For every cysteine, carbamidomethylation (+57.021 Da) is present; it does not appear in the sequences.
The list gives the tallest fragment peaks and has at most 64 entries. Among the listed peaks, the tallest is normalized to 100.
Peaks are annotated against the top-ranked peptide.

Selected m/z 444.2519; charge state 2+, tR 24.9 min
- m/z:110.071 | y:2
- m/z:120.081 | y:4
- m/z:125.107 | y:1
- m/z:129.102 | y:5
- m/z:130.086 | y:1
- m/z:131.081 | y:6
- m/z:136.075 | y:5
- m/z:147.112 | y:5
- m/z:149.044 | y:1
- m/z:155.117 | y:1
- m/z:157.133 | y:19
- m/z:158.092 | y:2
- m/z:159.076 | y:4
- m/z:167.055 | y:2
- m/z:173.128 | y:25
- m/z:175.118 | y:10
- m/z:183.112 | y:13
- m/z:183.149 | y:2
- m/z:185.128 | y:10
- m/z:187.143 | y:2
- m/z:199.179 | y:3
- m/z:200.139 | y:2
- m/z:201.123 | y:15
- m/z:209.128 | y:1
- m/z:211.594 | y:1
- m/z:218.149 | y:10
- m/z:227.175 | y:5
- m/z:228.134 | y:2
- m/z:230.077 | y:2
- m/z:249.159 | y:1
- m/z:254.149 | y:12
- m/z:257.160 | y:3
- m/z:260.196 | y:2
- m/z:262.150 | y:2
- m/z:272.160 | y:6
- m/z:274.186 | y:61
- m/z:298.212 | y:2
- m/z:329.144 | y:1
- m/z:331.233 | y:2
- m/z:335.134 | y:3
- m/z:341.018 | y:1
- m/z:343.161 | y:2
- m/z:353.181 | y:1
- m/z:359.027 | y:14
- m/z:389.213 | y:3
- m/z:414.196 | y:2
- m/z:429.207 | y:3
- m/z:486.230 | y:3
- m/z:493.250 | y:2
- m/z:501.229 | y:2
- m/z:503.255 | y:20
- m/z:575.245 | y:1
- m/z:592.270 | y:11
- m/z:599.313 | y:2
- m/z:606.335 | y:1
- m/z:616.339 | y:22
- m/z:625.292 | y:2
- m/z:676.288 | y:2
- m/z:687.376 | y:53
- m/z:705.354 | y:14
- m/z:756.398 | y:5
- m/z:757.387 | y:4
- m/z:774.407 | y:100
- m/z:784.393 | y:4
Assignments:
mz,ion
175.118,y1
274.186,y2
389.213,y3
503.255,y4
616.339,y5
687.376,y6
774.407,y7
201.123,b2
272.160,b3
158.092,y1-NH3
257.160,y2-NH3
486.230,y4-NH3
599.313,y5-NH3
756.398,y7-H2O
757.387,y7-NH3
183.112,b2-H2O
254.149,b3-H2O
173.128,a2
131.081,internal SA-CO
157.133,internal AL-CO
159.076,internal SA
185.128,internal AL
200.139,internal LN-CO
228.134,internal LN
230.077,internal ND
329.144,internal NDV
343.161,internal LND
414.196,internal ALND
Match: ISALNDVR (0.99)
Chemical formula: C37H66N12O13
Monoisotopic mass: 886.4872 Da
Precursor mass error: +2.3 ppm
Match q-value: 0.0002
From protein: Uncharacterized protein LOC116298089 (LOC116298089, A0A6P8I3D3)
Observed mass: 886.489 Da
Residues whose order the peaks leave open: none

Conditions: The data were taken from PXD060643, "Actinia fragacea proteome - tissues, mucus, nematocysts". The sample under study is from Actinia fragacea. Sample details: material: nematocysts; extract: SDT buffer protein extract, trypsin digest. Protease used: trypsin. Recorded on Q Exactive HF.